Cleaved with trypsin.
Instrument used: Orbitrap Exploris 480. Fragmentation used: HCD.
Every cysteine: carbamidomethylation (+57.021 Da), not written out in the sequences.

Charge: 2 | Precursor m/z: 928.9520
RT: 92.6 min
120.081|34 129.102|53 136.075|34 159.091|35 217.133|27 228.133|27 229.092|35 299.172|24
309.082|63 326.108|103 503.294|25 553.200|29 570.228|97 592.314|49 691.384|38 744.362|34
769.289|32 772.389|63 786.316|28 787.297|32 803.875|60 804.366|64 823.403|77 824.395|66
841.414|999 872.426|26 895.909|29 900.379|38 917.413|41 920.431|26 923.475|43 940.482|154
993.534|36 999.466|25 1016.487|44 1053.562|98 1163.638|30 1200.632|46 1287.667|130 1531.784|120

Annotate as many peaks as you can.
imm F 120.081, b2 229.092, b3-NH3 309.082, b3 326.108, b5-NH3 553.200, b5 570.228, internal PFSFL 592.314, internal PFSFLV 691.384, y6 744.362, b7-H2O 786.316, b7-NH3 787.297, y7-H2O 823.403, y7-NH3 824.395, y7 841.414, b8-NH3 900.379, b8 917.413, parent-NH3 2+ 920.431, y8 940.482, b9 1016.487, y9 1053.562, y10 1200.632, y11 1287.667, y13 1531.784

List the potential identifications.
1. NNN[Ammonia-loss]PFSFLVPPQESQR (prob. 90%)

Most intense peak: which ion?
m/z 841.414 is labelled y7, which refers to the last 7 residues (PPQESQR), charge 1+.

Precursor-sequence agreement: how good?
The deviation from the calculated m/z of 928.9499 is +2.2 ppm.

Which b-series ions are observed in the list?
b2, b3, b5, b8 and b9.

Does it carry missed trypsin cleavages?
Zero.